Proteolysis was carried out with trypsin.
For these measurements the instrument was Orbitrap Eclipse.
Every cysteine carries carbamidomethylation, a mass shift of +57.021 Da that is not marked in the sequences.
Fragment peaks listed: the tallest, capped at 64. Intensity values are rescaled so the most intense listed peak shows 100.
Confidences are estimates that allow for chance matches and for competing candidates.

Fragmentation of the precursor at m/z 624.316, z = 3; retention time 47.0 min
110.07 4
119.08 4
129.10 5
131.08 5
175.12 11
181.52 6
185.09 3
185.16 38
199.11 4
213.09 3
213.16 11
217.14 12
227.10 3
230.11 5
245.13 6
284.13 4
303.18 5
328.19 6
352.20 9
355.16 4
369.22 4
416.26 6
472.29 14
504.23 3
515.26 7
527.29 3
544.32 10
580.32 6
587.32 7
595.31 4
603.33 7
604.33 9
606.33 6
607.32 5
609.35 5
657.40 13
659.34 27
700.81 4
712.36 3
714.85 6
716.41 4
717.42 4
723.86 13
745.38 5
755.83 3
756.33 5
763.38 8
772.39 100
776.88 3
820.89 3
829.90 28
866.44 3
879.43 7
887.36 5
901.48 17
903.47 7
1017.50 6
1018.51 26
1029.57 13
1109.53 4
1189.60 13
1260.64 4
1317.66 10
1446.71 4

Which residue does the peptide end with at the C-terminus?
Arginine (R).

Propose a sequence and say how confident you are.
{"LVDPEGACKEDIQIQR": "99%"}

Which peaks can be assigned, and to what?
175.12 -> y(1) | 185.09 -> int. DP-CO | 185.16 -> a(2) | 199.11 -> int. PE-CO | 213.09 -> int. DP | 213.16 -> b(2) | 227.10 -> int. PE | 284.13 -> int. PEG | 303.18 -> y(2) | 328.19 -> b(3) | 355.16 -> int. PEGA | 416.26 -> y(3) | 515.26 -> y(13)^3 | 527.29 -> y(4)-NH3 | 544.32 -> y(4) | 595.31 -> y(9)^2 | 657.40 -> y(5) | 659.34 -> y(11)^2 | 714.85 -> y(12)-H2O^2 | 723.86 -> y(12)^2 | 763.38 -> y(13)-H2O^2 | 772.39 -> y(13)^2 | 820.89 -> y(14)-H2O^2 | 829.90 -> y(14)^2 | 879.43 -> y(15)^2 | 901.48 -> y(7) | 1029.57 -> y(8) | 1189.60 -> y(9) | 1260.64 -> y(10) | 1317.66 -> y(11) | 1446.71 -> y(12)